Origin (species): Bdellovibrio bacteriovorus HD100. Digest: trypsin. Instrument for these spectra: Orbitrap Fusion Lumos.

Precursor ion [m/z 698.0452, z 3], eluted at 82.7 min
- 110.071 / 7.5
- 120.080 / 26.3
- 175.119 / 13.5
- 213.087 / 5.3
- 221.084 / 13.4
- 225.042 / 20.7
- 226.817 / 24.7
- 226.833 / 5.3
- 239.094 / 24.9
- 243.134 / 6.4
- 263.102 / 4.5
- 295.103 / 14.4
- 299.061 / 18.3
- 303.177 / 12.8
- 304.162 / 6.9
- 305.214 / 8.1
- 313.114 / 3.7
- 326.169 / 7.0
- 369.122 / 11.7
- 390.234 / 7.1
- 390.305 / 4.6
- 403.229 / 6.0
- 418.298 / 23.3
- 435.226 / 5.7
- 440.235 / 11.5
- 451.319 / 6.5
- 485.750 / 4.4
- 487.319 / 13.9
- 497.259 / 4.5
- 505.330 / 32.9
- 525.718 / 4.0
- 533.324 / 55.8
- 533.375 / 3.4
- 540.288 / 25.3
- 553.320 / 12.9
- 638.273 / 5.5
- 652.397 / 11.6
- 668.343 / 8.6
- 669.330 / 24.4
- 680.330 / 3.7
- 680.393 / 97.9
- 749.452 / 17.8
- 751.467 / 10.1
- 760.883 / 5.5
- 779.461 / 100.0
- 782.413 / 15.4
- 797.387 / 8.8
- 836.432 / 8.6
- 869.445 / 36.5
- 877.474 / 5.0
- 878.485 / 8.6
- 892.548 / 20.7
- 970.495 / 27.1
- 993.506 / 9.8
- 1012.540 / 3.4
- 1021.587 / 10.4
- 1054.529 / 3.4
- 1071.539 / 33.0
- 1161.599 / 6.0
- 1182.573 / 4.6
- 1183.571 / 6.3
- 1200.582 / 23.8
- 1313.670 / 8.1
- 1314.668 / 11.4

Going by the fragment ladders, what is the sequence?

The 3+ precursor ion, m/z 698.0452, has neutral mass 2091.114 Da.

Start at 19.018 (water plus a proton) and follow the y series from the C-terminus:
y1 175.119: +156.101 = R
y2 304.162: +129.043 = E
y3 403.229: +99.067 = V
y4 540.288: +137.059 = H
y5 669.330: +129.042 = E
y6 782.413: +113.083 = L/I
y7 869.445: +87.032 = S
y8 970.495: +101.050 = T
y9 1071.539: +101.044 = T
y10 1200.582: +129.043 = E
y11 1313.670: +113.088 = L/I
Subtract the last y ion from the whole peptide (MH+): 778.45 = unidentified residues

b series | from N-terminus | start H+ (1.007):
b1 418.298: +417.291 = L/I with the terminal +304.21
b2 533.324: +115.026 = D
b3 680.393: +147.069 = F
b4 779.461: +99.068 = V
b5 892.548: +113.087 = L/I
b6 1021.587: +129.039 = E

The assignment is (tmtpro)-IDFVLETTSIEHVER, and calculation gives its mass as 2091.117 Da. The ladders do not distinguish L from I.

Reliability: 0.99
Fragment ions:
y1: 175.12
y2: 304.16
y3: 403.23
y4: 540.29
y5: 669.33
y6: 782.41
y7: 869.45
y7²⁺: 435.23
y8: 970.50
y8²⁺: 485.75
y9: 1071.54
y10: 1200.58
y11: 1313.67
b1: 418.30
b2: 533.32
b3: 680.39
b4: 779.46
b5: 892.55
b6: 1021.59
y10-H2O: 1182.57
a1: 390.31
a2: 505.33
a3: 652.40
a4: 751.47
int(LE): 243.13
int(DF): 263.10
Imm-H: 110.07
Imm-F: 120.08
cleaved tag: 305.21
y10-H2O iso1: 1183.57
y11 iso1: 1314.67